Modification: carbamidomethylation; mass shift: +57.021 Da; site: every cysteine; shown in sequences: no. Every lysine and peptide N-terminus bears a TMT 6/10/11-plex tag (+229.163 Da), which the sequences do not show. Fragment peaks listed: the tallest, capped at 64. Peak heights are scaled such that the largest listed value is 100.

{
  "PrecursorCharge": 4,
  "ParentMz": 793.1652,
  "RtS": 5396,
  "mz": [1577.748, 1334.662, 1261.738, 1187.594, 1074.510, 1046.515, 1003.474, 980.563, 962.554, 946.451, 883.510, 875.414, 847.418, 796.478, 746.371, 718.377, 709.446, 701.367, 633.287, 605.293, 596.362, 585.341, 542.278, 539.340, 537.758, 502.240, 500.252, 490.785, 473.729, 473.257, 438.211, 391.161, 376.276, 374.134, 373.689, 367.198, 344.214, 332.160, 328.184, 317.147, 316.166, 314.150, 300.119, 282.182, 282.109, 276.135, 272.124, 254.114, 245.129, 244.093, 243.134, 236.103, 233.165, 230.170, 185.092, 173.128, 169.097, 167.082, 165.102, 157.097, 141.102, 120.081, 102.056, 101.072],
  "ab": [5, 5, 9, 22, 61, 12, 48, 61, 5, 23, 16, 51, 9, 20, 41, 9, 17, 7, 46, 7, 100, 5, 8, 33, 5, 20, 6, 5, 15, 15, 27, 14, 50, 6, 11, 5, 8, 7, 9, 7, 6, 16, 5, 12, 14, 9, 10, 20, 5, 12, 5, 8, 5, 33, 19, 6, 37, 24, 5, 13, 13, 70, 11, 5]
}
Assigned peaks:
376.276	y1 +K
539.340	y2 +Y
596.362	y3 +G
709.446	y4 +L
796.478	y5 +S
883.510	y6 +S
980.563	y7 +P
490.785	y7^2+
1261.738	y10 +PAL
344.214	b1 +N
473.257	b2 +E
633.287	b3 +C
746.371	b4 +L
875.414	b5 +E
946.451	b6 +A
1003.474	b7 +G
1074.510	b8 +A
1187.594	b9 +L
1334.662	b10 +F
1577.748	b12 +QD
962.554	y7-H2O
605.293	a3
718.377	a4
847.418	a5
1046.515	a8
141.102	int. PA-CO
157.097	int. PS-CO
167.082	int. PS-H2O
169.097	int. PA
185.092	int. PS
243.134	int. LE
244.093	int. QD
245.129	int. FP
254.114	int. PSS-H2O
272.124	int. PSS
276.135	int. FQ
282.109	int. DPS-H2O
282.182	int. PAL
300.119	int. DPS
314.150	int. PSF-H2O
316.166	int. FPA
332.160	int. PSF
391.161	int. FQD
500.252	int. PSFPA
101.072	immonium Q
102.056	immonium E
120.081	immonium F
230.170	whole tag
Putative IDs: {"NECLEAGALFQDPSFPALPSSLGYK": 0.99}
Modified residues: only the fixed ones
Formula: C138[13C]8H223N31[15N]2O43S
Calculated mass: 3168.6207 Da
Precursor error: +3.5 ppm
Intensity explained: 88%
Backbone bonds with an ion: 19 of 24
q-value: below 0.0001
Source protein: Calpain-2 catalytic subunit (Capn2, O08529)
Order taken from the database: Q11-D12, P13-F15, P16-L18

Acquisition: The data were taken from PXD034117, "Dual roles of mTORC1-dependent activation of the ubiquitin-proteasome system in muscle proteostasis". The biological source of the sample is Mus musculus. Sample details: material: skeletal muscle. The protease here was trypsin. MS used: Q Exactive HF.